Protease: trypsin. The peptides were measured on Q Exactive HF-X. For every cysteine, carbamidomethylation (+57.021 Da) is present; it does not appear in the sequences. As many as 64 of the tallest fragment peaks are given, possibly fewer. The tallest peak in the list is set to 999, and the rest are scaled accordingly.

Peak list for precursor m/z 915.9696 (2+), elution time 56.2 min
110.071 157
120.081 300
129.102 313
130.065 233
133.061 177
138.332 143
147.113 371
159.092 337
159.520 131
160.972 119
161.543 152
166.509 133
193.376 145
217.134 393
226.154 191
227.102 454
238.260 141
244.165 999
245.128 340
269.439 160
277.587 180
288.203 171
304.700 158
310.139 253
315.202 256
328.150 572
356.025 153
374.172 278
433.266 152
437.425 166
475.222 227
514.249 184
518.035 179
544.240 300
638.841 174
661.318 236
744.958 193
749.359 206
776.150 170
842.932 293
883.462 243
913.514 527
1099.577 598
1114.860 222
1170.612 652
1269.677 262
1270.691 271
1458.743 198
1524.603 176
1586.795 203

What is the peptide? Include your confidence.
* FPETSVAGEPITTWAPK (99%)

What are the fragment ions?
120.081 immonium F; 129.102 y1-H2O; 147.113 y1; 159.092 immonium W; 217.134 a2; 226.154 y2-H2O; 227.102 int(PE); 244.165 y2; 245.128 b2; 310.139 int(PET-H2O); 315.202 y3; 328.150 int(PET); 374.172 b3; 475.222 b4; 514.249 int(PETSV); 544.240 b5-H2O; 661.318 b6; 913.514 y8; 1099.577 y10; 1170.612 y11; 1269.677 y12; 1270.691 y12+i; 1586.795 y15

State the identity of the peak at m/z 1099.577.
At m/z 1099.577: y10, corresponding to the last 10 residues (GEPITTWAPK), charge 1+.